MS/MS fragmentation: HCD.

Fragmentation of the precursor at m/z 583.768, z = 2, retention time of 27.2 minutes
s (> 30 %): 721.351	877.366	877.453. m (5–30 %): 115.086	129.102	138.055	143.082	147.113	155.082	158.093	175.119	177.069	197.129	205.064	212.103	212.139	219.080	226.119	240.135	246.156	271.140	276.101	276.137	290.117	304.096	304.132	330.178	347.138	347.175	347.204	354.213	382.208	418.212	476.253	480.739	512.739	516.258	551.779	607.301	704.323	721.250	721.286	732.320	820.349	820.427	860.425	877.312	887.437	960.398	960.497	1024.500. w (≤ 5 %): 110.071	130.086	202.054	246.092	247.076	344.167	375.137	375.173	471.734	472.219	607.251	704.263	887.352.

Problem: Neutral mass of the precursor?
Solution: 1165.521 Da = 2 × (m/z − 1.00728).

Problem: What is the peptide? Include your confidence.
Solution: AAM[Oxidation]GVNMETAR
Estimated confidence: near certain

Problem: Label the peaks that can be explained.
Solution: a2 (115.086), b2 (143.082), y1-NH3 (158.093), y1 (175.119), b3-CH4SO (226.119), y2 (246.156), internal GVN (271.140), internal AM[Oxidation]G (276.101), b3 (290.117), internal M[Oxidation]GV (304.132), y3-NH3 (330.178), b4 (347.138), y3 (347.204), b5-CH4SO (382.208)

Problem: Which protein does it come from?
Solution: V-type proton ATPase subunit B, kidney isoform (ATP6V1B1, P15313), residues 226 to 236; it is shared, with other genes numbering 1.

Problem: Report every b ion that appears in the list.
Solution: b2, b3 and b4.